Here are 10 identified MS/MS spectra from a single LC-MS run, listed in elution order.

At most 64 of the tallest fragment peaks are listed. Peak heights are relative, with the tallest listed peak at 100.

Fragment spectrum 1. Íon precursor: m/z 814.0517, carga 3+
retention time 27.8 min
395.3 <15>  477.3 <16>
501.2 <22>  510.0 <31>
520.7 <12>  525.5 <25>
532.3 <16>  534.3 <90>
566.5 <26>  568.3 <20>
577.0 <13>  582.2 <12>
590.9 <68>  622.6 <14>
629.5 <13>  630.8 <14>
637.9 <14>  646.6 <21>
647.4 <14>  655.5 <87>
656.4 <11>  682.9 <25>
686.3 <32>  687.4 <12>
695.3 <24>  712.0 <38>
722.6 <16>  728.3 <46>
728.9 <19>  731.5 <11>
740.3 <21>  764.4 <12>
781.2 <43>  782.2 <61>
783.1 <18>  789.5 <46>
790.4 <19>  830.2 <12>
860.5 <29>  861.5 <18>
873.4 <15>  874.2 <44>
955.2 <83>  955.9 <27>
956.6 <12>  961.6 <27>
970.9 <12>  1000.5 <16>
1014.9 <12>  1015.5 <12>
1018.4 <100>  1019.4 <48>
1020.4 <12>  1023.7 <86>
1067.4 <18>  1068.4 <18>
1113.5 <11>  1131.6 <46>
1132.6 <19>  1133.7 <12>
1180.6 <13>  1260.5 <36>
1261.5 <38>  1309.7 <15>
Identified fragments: 501.2 [y3 +YYR], 629.5 [y4 +K], 686.3 [y5 +G], 789.5 [y6 +C], 860.5 [y7 +A], 1018.4 [y9 +GT], 510.0 [y9++], 1131.6 [y10 +L], 566.5 [y10++], 1260.5 [y11 +E], 630.8 [y11++], 830.2 [y15++], 873.4 [y16++ +S], 955.2 [y17++ +Y], 1023.7 [y18++ +H], 682.9 [y18+++], 395.3 [b4], 532.3 [b5 +H], 695.3 [b6 +Y], 477.3 [b9++ +SGN], 1067.4 [b10 +N], 534.3 [b10++], 1180.6 [b11 +I], 590.9 [b11++], 1309.7 [b12 +E], 655.5 [b12++], 712.0 [b13++ +L], 740.3 [b14++ +G], 970.9 [b19++], 1000.5 [y9-H2O], 1113.5 [y10-H2O], 764.4 [b7-H2O], 731.5 [b14-H2O++], 782.2 [b7 or b15-H2O++], 961.6 [y8 or b19-H2O++], 790.4 [y6 isotope], 861.5 [y7 isotope], 1019.4 [y9 isotope], 1132.6 [y10 isotope]
Hits:
1) TGVHHYSGNNIELGTACGKYYR - 90%

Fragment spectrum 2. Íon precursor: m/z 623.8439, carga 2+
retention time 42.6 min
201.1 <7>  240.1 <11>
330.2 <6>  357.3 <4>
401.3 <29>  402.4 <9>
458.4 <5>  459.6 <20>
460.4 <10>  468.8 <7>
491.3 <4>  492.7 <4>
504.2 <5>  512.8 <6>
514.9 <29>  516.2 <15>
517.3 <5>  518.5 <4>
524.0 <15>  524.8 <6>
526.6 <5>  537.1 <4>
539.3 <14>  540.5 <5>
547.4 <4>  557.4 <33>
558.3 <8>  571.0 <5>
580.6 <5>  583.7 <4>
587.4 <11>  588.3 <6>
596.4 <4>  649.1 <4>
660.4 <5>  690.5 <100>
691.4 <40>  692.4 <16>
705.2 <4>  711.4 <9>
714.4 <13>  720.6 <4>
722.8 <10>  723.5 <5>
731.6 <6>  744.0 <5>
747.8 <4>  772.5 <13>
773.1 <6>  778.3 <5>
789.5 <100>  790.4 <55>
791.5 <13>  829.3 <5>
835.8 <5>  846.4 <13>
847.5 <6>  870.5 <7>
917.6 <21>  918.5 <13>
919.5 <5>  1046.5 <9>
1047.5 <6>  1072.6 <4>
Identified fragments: 401.3 [y3 +LIR], 516.2 [y4 +D], 587.4 [y5 +A], 690.5 [y6 +C], 789.5 [y7 +V], 917.6 [y8 +K], 459.6 [y8++], 1046.5 [y9 +E], 524.0 [y9++], 201.1 [b2 +SL], 330.2 [b3 +E], 458.4 [b4 +K], 557.4 [b5 +V], 660.4 [b6 +C], 846.4 [b8 +AD], 1072.6 [b10 +LI], 772.5 [y7-NH3], 514.9 [y9-H2O++], 539.3 [b5-H2O], 714.4 [b7-NH3], 402.4 [y3 isotope], 517.3 [y4 isotope], 540.5 [b5-H2O isotope], 558.3 [b5 isotope], 588.3 [y5 isotope], 691.4 [y6 isotope], 790.4 [y7 isotope], 847.5 [b8 isotope], 918.5 [y8 isotope], 1047.5 [y9 isotope]
Hits:
1) SLEKVCADLIR - 90%

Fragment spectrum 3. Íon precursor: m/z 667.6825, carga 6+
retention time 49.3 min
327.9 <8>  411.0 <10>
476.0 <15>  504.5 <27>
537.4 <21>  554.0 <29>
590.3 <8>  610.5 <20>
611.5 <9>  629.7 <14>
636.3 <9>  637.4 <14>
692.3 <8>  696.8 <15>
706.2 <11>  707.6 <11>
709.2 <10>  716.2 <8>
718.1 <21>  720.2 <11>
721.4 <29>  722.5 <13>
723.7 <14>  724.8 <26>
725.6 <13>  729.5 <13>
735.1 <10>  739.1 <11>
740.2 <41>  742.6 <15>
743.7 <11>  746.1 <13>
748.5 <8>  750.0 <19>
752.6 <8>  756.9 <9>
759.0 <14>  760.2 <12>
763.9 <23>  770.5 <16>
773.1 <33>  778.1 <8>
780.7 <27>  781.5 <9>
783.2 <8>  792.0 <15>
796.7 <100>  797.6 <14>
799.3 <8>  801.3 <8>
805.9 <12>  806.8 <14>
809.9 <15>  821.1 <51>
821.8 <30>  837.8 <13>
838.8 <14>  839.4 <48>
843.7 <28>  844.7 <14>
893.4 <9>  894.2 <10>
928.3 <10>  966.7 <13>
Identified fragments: 327.9 [y5++], 773.1 [y21+++], 537.4 [b5], 721.4 [b7 +LA], 411.0 [b8++ +V], 729.5 [b13++], 843.7 [b15++ +VE], 636.3 [y5-H2O], 722.5 [b7 isotope]
Hits:
1) GRLPLLAVCDYKQVEVTVHKGDECQLVGPAQPSHWK - 90%

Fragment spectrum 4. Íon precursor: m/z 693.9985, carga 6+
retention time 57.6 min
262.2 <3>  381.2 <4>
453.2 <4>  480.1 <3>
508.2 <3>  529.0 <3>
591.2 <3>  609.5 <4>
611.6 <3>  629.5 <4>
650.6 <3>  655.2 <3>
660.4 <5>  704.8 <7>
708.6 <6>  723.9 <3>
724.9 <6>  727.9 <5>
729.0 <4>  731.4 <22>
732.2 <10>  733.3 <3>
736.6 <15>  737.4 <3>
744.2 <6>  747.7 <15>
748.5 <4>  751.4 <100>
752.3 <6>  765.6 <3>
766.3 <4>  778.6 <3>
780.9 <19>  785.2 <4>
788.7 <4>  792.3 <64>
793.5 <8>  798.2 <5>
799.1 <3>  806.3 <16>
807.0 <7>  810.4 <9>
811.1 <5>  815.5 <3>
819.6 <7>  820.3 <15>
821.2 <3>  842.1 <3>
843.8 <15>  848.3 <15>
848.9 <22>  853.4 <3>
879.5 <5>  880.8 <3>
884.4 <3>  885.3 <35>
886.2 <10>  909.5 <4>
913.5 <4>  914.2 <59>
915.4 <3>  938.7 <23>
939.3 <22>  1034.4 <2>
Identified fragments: 629.5 [y5], 736.6 [y13++], 939.3 [y26+++], 262.2 [b3 +GFG], 508.2 [b5 +FV], 884.4 [b8 +DFN]
Hits:
1) GFGFVDFNSEEDAKAAKEAMEDGEIDGNKVTLDWAKPK - 90%
Monoisotopic mass: 4157.9528 Da | Error: -1.3 ppm | Stretches of unproven order: G1-G3, F4-V5, D6-N8, S9-D12, A13-I25, D26-D33, W34-K38

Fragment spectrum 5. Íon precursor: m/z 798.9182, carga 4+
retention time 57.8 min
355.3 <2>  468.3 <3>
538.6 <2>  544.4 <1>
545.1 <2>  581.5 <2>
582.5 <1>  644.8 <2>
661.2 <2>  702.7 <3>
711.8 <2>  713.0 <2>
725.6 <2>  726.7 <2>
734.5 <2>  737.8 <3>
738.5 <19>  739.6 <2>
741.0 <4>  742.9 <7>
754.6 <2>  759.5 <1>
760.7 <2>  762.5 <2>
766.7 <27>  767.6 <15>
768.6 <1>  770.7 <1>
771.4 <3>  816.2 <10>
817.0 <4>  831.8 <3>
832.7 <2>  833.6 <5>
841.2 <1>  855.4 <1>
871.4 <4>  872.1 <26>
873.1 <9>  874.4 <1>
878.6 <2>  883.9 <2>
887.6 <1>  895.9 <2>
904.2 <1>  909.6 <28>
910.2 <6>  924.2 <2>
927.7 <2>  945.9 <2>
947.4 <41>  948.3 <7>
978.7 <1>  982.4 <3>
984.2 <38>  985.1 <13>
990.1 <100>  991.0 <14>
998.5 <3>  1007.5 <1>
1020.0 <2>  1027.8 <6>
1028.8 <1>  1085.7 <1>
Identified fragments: 737.8 [y13++], 766.7 [y14++ +G], 816.2 [y15++ +V], 909.6 [y24+++], 355.3 [b3 +IIQ], 468.3 [b4 +L], 581.5 [b5 +L], 831.8 [b14++]
Hits:
1) IIQLLDDYPKCFIVGADNVGSKQMQQIR - 90%

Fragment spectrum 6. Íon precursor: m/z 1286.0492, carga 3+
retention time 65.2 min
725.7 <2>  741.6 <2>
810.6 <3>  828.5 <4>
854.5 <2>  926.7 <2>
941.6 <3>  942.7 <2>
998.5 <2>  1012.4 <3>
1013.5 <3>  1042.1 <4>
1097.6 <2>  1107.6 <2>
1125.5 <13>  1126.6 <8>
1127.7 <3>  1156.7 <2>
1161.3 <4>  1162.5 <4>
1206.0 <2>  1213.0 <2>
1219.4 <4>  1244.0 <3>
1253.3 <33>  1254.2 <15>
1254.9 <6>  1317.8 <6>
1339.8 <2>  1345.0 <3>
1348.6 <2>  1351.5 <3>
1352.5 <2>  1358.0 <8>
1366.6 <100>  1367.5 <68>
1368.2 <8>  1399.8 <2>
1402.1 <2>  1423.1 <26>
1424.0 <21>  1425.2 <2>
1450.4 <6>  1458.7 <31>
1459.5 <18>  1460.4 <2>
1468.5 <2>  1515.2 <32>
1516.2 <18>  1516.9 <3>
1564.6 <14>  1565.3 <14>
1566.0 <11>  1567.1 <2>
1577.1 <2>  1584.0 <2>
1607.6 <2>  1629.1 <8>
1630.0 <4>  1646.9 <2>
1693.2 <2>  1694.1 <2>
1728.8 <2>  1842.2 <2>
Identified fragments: 1156.7 [y10], 1161.3 [y21++], 1253.3 [y23++ +PS], 1317.8 [y24++ +E], 1366.6 [y25++ +P], 1423.1 [y26++ +L], 1458.7 [y27++ +A], 1515.2 [y28++ +L], 1564.6 [y29++ +V], 1693.2 [y31++ +EK], 828.5 [b8], 941.6 [b9 +L], 1125.5 [b11 +AL], 1107.6 [b11-H2O], 1126.6 [b11 isotope]
Hits:
1) LSAEAEKVLALPEPSPAAPTLRSELELTLGKLEQVR - 90%
Monoisotopic mass: 3855.1357 Da | Error: -2.6 ppm | Stretches of unproven order: L1-A5, E6-K7, P14-S15, P16-E26, L27-R36

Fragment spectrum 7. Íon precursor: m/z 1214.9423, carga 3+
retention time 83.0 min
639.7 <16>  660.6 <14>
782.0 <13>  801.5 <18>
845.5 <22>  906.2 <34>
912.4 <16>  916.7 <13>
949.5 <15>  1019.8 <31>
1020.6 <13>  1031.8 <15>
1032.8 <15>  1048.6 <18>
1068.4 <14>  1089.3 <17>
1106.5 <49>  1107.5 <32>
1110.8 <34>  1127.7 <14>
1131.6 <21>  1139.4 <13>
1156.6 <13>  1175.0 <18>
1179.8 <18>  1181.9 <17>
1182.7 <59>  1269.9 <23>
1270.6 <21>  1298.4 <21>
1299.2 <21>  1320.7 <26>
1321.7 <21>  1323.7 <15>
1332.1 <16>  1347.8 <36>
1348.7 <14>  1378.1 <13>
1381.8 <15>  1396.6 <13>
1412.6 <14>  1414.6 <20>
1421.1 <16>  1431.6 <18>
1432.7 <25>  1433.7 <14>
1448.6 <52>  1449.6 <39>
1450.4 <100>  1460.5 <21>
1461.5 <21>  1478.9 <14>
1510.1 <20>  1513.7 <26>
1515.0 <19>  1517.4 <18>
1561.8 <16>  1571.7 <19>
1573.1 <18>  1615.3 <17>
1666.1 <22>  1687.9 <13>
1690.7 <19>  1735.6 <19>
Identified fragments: 845.5 [y6], 916.7 [y7 +A], 1019.8 [y8 +C], 1106.5 [y9 +S], 1320.7 [y11 +DV], 1448.6 [y12 +Q], 1561.8 [y13 +I], 1690.7 [y14 +E], 1298.4 [y22++], 1347.8 [y23++ +V], 1513.7 [y26++ +KGF], 1571.7 [y27++ +D], 1615.3 [y28++ +S], 1110.8 [y29+++ +T], 949.5 [b9], 1048.6 [b10 +V], 1381.8 [b13 +TMT], 912.4 [b17++], 1431.6 [y12-NH3], 1131.6 [y19++ or b11-H2O], 1020.6 [y8 isotope], 1107.5 [y9 isotope], 1321.7 [y11 isotope], 1449.6 [y12 isotope]
Hits:
1) SLITSDKGFVTMTLESLEEIQDVSCAWKELNR - 90%

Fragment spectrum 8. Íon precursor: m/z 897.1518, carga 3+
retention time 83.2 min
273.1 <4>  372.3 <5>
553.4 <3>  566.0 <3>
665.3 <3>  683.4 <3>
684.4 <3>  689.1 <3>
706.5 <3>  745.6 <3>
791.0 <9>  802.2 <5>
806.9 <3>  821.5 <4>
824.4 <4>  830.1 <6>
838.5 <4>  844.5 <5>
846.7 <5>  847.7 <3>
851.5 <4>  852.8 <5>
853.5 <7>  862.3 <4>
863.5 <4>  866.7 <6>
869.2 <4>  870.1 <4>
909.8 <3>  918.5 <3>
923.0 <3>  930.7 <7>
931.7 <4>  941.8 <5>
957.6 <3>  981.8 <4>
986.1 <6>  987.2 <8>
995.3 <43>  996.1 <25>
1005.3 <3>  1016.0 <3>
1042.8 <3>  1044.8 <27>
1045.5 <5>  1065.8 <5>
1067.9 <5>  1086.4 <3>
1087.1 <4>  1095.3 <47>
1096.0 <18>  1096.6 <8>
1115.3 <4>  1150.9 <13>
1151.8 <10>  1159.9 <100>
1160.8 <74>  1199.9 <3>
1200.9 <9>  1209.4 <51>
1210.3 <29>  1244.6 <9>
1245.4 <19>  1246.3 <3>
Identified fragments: 689.1 [y13++], 745.6 [y14++ +L], 866.7 [y16++ +EL], 930.7 [y17++ +Q], 995.3 [y18++ +E], 1044.8 [y19++ +V], 1095.3 [y20++ +T], 1159.9 [y21++ +E], 1209.4 [y22++ +V], 1244.6 [y23++ +A], 273.1 [b3 +NSA], 372.3 [b4 +V], 553.4 [y5-H2O], 1150.9 [y21-H2O++], 683.4 [b7-H2O]
Hits:
1) NSAVETVEQELLFVGSETGKLLAVR - 99%
Monoisotopic mass: 2688.4334 Da | Error: +0.1 ppm | Stretches of unproven order: N1-S2, E10-L11, F13-R25

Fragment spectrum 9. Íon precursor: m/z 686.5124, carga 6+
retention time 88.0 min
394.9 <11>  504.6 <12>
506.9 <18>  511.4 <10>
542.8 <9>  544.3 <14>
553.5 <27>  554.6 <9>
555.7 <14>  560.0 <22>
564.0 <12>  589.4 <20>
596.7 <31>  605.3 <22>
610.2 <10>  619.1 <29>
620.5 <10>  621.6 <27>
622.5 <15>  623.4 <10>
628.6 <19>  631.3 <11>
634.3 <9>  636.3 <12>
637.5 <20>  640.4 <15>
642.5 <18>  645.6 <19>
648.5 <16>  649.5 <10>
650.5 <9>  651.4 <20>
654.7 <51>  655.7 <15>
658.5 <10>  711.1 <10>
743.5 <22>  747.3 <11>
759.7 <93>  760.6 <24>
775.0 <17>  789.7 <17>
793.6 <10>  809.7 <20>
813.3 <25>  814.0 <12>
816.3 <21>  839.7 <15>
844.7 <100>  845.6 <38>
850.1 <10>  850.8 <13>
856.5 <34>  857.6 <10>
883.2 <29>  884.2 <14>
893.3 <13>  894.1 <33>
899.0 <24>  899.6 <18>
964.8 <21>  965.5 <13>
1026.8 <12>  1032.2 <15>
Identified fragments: 511.4 [y4], 759.7 [y13++], 844.7 [y15++ +GL], 894.1 [y16++ +V], 1032.2 [y18++ +YL], 856.5 [y23+++], 553.5 [b10++], 654.7 [b12++ +MA], 775.0 [b14++ +LQ], 1026.8 [b19++]
Hits:
1) TDLRFQSSAVMALQEACEAYLVGLFEDTNLCAIHAKR - 90%

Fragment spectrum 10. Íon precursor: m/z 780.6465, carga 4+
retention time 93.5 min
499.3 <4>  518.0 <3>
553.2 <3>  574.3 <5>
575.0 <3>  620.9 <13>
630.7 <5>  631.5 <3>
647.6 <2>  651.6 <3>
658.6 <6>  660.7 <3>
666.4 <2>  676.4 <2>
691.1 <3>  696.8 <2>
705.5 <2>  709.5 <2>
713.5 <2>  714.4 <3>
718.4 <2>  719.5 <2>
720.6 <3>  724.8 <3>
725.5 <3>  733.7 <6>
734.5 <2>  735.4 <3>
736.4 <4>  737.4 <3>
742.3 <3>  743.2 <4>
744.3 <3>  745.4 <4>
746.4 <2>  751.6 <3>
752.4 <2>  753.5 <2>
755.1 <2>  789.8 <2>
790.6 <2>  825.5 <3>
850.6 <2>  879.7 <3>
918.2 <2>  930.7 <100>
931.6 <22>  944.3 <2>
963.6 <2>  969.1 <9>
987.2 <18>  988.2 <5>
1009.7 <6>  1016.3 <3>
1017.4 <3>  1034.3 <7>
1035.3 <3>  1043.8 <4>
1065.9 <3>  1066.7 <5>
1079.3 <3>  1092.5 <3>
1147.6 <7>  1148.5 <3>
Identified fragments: 930.7 [y16++], 620.9 [y16+++], 987.2 [y17++ +L], 969.1 [y25+++], 574.3 [b5], 1147.6 [b10], 1148.5 [b10 isotope]
Hits:
1) NTWGDFLEAILPLAVQAAMEENVEFRR - 90%
Monoisotopic mass: 3118.5546 Da | Error: +0.7 ppm | Stretches of unproven order: N1-T2, W3-D5, F6-I10, P12-R27

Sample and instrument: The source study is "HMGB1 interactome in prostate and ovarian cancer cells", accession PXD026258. Biological source: Homo sapiens. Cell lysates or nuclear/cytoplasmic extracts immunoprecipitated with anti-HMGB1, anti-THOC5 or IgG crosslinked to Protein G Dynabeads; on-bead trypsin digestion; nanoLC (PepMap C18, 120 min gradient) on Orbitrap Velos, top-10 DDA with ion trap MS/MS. Experimental condition: material: cancer cells. The protein sample was treated with trypsin for digestion. The instrument in this experiment was LTQ Orbitrap Velos; ions were fragmented by CID. Fragment tolerance: 0.5 m/z.